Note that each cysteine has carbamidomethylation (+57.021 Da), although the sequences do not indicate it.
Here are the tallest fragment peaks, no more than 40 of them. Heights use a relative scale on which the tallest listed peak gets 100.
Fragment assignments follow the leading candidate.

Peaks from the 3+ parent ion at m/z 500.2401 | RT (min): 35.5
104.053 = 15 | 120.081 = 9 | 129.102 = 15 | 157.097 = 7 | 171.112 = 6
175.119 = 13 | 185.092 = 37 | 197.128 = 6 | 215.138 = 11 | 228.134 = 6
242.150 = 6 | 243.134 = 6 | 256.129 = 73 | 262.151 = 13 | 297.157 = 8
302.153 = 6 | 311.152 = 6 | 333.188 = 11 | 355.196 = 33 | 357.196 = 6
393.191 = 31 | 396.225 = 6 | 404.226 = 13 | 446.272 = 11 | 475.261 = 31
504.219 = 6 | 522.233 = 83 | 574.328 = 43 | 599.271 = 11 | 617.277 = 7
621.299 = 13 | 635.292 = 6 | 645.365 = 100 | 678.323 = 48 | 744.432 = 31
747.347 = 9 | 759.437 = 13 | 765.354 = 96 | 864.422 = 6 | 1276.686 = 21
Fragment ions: 104.05 imm(M) | 129.10 internal GV-CO | 157.10 internal GV | 171.11 b2 | 175.12 y1 | 262.15 y2 | 302.15 b3 | 311.15 y5++ | 393.19 y3 | 504.22 y4-H2O | 522.23 y4 | 617.28 b6-H2O | 621.30 y5 | 635.29 b6 | 678.32 y6 | 747.35 y7-H2O | 765.35 y7 | 864.42 y8
Peptide call: LGMMTTVSGVEMSR
Assignment confidence: confident
Other contenders: none found
Modified residues: none
Molecular formula: C60H107N17O21S3
Mass error: -0.3 ppm
Share of listed intensity explained: 44%
Bonds covered: 10 of 13
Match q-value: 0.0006
Stretches of unproven order: L1-G2, M4-T6

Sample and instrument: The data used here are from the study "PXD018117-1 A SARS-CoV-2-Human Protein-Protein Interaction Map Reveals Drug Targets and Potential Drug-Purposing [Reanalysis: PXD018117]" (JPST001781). Enzyme: trypsin. Tandem mass spectra were obtained on Q Exactive Plus.